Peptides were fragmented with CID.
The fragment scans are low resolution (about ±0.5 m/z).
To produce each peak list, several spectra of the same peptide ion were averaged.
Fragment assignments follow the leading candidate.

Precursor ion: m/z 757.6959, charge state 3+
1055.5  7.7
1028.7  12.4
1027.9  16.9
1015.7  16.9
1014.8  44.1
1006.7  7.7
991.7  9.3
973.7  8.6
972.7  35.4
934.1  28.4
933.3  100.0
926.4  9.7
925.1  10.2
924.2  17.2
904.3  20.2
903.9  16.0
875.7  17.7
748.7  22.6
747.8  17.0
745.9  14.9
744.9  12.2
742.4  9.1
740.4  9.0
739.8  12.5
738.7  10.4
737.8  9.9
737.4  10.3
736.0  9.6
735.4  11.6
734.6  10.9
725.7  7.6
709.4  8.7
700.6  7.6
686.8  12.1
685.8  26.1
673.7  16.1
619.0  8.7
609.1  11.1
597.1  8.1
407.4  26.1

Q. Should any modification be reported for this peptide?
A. None.

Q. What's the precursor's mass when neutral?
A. Multiplying (m/z − 1.00728) by 3 gives a neutral mass of 2270.066 Da.

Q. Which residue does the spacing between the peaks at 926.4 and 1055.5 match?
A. The residue mass of glutamate (E) is 129.0, which matches the gap of 129.1.

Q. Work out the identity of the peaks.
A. y3 at 407.4; y9(2+) or y13-H2O(3+) at 597.1; b9(2+) at 609.1; b10(2+) at 673.7; b11(2+) at 737.4; b13(2+) at 875.7; y13(2+) at 904.3; y7 at 926.4; b14(2+) at 933.3; y14(2+) at 972.7; b15(2+) at 1014.8; y8 at 1055.5

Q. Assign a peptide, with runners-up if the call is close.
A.
1. AKQHHQWYHEKFEDYPK: secure

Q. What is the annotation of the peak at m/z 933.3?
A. The peak at m/z 933.3 comes from b14(2+), that is, the first 14 residues (AKQHHQWYHEKFED), charge 2+.

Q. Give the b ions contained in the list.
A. b9, b10, b11, b13, b14 and b15.